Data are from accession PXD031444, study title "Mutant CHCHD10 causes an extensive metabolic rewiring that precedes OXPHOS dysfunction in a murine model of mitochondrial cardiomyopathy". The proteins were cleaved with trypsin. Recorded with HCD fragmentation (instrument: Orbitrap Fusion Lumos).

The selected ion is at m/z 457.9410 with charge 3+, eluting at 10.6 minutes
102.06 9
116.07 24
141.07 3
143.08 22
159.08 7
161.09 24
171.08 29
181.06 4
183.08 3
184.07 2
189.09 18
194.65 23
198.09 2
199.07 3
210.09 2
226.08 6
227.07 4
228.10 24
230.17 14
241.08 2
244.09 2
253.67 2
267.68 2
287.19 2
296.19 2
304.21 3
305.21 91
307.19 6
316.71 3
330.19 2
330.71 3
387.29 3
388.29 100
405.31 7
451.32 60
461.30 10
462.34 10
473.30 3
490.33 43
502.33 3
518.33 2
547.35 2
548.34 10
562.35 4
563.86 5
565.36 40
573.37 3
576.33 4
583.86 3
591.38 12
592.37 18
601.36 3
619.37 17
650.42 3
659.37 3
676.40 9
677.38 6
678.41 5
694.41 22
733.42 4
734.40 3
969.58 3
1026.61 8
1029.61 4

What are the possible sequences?
STGK[TMTpro]ENK[TMTpro] (99%)

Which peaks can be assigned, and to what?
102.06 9 imm E
116.07 24 ?
141.07 3 ?
143.08 22 ?
159.08 7 ?
161.09 24 a2
171.08 29 b2-H2O
181.06 4 ?
183.08 3 ?
184.07 2 ?
189.09 18 b2
194.65 23 ?
198.09 2 ?
199.07 3 ?
210.09 2 ?
226.08 6 ?
227.07 4 ?
228.10 24 b3-H2O
230.17 14 ?
241.08 2 ?
244.09 2 ?
253.67 2 ?
267.68 2 ?
287.19 2 ?
296.19 2 ?
304.21 3 ?
305.21 91 intact tag
307.19 6 ?
316.71 3 ?
330.19 2 ?
330.71 3 b4-H2O^2
387.29 3 ?
388.29 100 ?
405.31 7 ?
451.32 60 y1
461.30 10 ?
462.34 10 ?
473.30 3 ?
490.33 43 ?
502.33 3 ?
518.33 2 ?
547.35 2 y2-H2O
548.34 10 y2-NH3
562.35 4 ?
563.86 5 y4^2
565.36 40 y2
573.37 3 int. TGK[TMTpro]-H2O
576.33 4 ?
583.86 3 y5-NH3^2
591.38 12 int. TGK[TMTpro]
592.37 18 y5^2
601.36 3 int. GK[TMTpro]E-H2O
619.37 17 int. GK[TMTpro]E
650.42 3 a4
659.37 3 ?
676.40 9 y3-H2O
677.38 6 y3-NH3
678.41 5 b4
694.41 22 y3
733.42 4 int. GK[TMTpro]EN
734.40 3 ?
969.58 3 ?
1026.61 8 ?
1029.61 4 ?